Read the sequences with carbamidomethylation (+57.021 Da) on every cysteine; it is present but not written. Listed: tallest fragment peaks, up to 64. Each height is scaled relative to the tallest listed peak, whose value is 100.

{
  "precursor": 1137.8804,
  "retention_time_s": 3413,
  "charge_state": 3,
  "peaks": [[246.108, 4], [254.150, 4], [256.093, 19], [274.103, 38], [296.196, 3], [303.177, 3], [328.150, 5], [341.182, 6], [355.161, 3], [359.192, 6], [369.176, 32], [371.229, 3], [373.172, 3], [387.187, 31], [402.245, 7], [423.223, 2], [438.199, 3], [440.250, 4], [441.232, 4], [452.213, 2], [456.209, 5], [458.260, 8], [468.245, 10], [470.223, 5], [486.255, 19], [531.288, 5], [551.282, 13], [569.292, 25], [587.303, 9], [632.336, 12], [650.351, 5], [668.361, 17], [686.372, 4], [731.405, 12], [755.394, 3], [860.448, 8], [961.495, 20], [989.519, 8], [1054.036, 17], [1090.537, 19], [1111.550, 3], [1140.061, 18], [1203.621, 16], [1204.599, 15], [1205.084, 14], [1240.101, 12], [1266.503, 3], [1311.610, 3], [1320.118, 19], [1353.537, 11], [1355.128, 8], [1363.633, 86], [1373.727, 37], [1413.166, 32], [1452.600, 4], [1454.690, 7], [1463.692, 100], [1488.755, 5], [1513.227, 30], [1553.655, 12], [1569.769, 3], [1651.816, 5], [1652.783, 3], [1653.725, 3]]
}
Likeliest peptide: DGTLVTVSCAEGDEGRIYDGLLETEVTEVQR (confidence 99%)
Mods: only the fixed ones
Elemental formula: C142H231N39O56S
Calculated monoisotopic mass: 3410.6148 Da
Bond coverage: 23 of 30
Organism: Cupriavidus necator
Measured neutral mass: 3410.619 Da
Residues whose order the peaks leave open: D1-T3, A10-E11, G15-I17, G20-L21, Q30-R31
Peak annotations:
246.108  a3
256.093  b3-H2O
274.103  b3
303.177  y2
359.192  a4
369.176  b4-H2O
371.229  GTLV internal
387.187  b4
402.245  y3
458.260  a5
468.245  b5-H2O
486.255  b5
531.288  y4
569.292  b6-H2O
587.303  b6
632.336  y5
668.361  b7-H2O
686.372  b7
731.405  y6
755.394  b8-H2O
860.448  y7
961.495  y8
989.519  y17++
1054.036  y18++
1090.537  y9
1111.550  y19++
1140.061  y20++
1203.621  y10
1240.101  y22++
1311.610  y23-NH3++
1320.118  y23++
1355.128  y24-NH3++
1363.633  y24++
1373.727  y12
1413.166  y25++
1454.690  y26-H2O++
1463.692  y26++
1488.755  y13
1513.227  y27++
1569.769  y28++
1651.816  y14

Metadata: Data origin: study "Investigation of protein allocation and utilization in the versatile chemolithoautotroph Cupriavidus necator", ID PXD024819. The sample analysed here came from Cupriavidus necator H16. Experimental condition: strain: H16 (DSM 428); genome: GCA_000009285.2; material: whole cells; setting: chemostat steady state; medium: minimal medium, ammonium limitation (fructose carbon source); dilution rate: 0.20 per hour. The digest was prepared with trypsin. Instrument: Q Exactive HF, HCD.